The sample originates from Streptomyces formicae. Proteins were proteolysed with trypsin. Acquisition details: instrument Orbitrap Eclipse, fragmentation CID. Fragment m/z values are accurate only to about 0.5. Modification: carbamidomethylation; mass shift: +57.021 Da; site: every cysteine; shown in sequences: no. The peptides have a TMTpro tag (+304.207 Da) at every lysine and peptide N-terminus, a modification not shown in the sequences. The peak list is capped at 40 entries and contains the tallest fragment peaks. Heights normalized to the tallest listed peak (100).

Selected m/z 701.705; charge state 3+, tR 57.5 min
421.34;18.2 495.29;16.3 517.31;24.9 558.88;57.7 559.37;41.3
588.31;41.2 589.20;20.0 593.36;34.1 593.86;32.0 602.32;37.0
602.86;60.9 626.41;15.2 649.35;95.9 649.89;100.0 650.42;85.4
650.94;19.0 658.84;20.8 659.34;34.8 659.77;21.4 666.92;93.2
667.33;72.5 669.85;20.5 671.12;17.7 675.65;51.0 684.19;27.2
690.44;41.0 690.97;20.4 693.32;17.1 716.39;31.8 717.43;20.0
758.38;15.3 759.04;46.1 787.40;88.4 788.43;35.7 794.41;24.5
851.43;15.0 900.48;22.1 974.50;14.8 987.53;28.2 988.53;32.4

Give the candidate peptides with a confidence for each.
AHLSQFQSIAQANGGNR [0.99]

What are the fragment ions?
b5^2 (421.34), y5 (517.31), y6 (588.31), y6 13C (589.20), b8^2 (602.32), b3 (626.41), b9^2 (659.34), y7 (716.39), b11^2 (758.38), y8 (787.40), y8 13C (788.43), b12^2 (794.41), b13^2 (851.43), y9 (900.48), y10 (987.53), b6 (988.53)